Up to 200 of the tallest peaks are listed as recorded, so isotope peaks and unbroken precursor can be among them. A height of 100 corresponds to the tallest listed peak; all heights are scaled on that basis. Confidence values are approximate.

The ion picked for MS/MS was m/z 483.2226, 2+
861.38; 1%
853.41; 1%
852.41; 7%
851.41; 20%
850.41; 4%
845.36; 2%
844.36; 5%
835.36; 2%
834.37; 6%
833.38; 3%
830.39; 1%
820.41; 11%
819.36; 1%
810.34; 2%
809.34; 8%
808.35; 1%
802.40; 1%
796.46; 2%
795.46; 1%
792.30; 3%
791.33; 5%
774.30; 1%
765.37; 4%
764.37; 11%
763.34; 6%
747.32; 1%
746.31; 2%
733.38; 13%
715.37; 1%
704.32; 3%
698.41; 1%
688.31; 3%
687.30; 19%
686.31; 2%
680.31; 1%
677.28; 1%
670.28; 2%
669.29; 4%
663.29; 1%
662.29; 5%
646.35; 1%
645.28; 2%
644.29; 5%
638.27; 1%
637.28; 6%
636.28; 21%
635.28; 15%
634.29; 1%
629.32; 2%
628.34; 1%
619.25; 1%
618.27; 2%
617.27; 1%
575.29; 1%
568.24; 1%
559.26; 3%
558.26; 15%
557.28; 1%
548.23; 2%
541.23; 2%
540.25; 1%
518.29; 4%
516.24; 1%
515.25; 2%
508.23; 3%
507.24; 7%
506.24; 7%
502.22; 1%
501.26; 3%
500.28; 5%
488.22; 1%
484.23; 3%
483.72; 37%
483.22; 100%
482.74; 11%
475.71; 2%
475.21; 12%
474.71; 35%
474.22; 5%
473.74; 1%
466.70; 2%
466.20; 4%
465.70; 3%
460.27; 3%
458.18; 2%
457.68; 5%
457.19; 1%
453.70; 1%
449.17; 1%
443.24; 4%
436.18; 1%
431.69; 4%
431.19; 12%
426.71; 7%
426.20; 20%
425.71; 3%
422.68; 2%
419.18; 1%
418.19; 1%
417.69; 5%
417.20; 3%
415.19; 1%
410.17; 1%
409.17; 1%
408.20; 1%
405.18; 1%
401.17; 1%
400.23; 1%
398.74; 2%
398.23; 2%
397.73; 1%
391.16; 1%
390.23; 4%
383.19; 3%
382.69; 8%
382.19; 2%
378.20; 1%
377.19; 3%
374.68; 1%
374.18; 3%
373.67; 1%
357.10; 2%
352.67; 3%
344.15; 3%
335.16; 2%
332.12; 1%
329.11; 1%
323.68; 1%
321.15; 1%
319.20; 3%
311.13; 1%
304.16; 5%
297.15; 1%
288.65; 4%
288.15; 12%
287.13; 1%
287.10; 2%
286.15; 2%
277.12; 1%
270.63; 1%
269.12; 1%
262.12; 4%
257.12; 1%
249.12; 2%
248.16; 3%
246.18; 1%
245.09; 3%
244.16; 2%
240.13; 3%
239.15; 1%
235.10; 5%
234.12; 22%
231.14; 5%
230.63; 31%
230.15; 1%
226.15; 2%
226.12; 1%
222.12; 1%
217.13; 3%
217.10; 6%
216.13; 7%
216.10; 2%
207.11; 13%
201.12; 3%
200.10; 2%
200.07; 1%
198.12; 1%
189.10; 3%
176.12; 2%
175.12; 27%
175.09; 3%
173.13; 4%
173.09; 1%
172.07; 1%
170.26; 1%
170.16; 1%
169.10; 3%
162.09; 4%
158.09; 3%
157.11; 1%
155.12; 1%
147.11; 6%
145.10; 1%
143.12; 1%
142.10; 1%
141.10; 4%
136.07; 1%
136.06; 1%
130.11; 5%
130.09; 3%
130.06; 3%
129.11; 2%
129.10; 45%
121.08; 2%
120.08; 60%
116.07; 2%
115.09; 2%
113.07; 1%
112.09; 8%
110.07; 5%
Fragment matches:
175.12 → y1 +R
304.16 → y2 +E
460.27 → y3 +R
575.29 → y4 +D
288.15 → y4(2+)
704.32 → y5 +E
352.67 → y5(2+)
851.41 → y6 +F
426.20 → y6(2+)
262.12 → b2 +NF
391.16 → b3 +E
662.29 → b5 +DR
791.33 → b6 +E
157.11 → y1-H2O
158.09 → y1-NH3
286.15 → y2-H2O
287.13 → y2-NH3
443.24 → y3-NH3
557.28 → y4-H2O
558.26 → y4-NH3
686.31 → y5-H2O
687.30 → y5-NH3
344.15 → y5-NH3(2+)
833.38 → y6-H2O
834.37 → y6-NH3
417.20 → y6-H2O(2+)
417.69 → y6-NH3(2+)
245.09 → b2-NH3
774.30 → b6-NH3
234.12 → a2
634.29 → a5
474.22 → parent-H2O(2+)
474.71 → parent-NH3(2+)
483.22 → parent(2+)
249.12 → internal FE-CO
277.12 → internal FE
112.09 → imm R-NH3
120.08 → imm F
129.11 → imm R
121.08 → imm F isotope
176.12 → y1 isotope
288.65 → y4(2+) isotope
418.19 → y6-NH3(2+) isotope
426.71 → y6(2+) isotope
475.21 → parent-NH3(2+) isotope
475.71 → parent-NH3(2+) 2nd isotope
483.72 → parent(2+) isotope
484.23 → parent(2+) 2nd isotope
559.26 → y4-NH3 isotope
663.29 → b5 isotope
688.31 → y5-NH3 isotope
852.41 → y6 isotope
853.41 → y6 2nd isotope
Candidate sequences:
1. NFEDRER: 99%
PTMs: none | Elemental formula: C39H60N14O15 | Monoisotopic mass: 964.4363 Da | Share of listed intensity explained: 50% | Organism: Homo sapiens | Neutral mass: 964.431 Da

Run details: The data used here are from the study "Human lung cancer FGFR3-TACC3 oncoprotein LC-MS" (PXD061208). Sample from Homo sapiens. The sample: strain: A549; material: cell lysate immunoprecipitate; extract: anti-FLAG immunoprecipitation. Proteins were proteolysed with trypsin. For these measurements the instrument was Orbitrap Exploris 480 and fragmentation was done by HCD.